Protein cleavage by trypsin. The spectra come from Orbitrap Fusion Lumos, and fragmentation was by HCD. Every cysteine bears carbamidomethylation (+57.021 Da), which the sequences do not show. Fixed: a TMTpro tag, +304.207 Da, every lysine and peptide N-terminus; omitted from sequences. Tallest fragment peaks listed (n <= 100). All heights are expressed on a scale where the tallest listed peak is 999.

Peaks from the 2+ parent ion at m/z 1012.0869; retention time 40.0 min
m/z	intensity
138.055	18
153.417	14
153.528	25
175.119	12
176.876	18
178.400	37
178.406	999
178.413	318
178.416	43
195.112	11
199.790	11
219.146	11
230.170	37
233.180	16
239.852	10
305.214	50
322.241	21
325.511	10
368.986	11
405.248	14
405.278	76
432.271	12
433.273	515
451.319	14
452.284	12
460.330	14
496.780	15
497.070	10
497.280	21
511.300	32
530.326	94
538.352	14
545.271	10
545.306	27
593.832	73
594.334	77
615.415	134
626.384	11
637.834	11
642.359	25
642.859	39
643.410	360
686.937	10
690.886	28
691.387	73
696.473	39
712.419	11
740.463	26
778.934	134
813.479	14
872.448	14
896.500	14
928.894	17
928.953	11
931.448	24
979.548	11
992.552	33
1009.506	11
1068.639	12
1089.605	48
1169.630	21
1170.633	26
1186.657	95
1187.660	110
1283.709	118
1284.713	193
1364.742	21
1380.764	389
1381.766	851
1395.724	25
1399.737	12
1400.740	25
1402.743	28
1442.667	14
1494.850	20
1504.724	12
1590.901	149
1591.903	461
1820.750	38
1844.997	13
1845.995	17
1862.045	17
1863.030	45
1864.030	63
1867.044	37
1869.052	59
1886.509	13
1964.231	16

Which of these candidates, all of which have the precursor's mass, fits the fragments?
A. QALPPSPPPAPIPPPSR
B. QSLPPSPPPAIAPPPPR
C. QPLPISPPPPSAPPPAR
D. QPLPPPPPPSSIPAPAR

Answer: D

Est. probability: 99%
Fragment assignments: y1 at 175.119, y5 at 511.300, y10 at 992.552, y10^2+ at 496.780, y11 at 1089.605, y11^2+ at 545.306, y12 at 1186.657, y12^2+ at 593.832, y13 at 1283.709, y13^2+ at 642.359, y14 at 1380.764, y14^2+ at 690.886, y16 at 1590.901, b1 at 433.273, b2 at 530.326, b3 at 643.410, b4 at 740.463, y12-NH3 at 1169.630, b3-NH3 at 626.384, b13-H2O at 1591.903, a1 at 405.278, a3 at 615.415, internal PP at 195.112, internal PLPP at 405.248, cleaved tag at 305.214, y12^2+ 13C at 594.334, y12-NH3 13C at 1170.633, y12 13C at 1187.660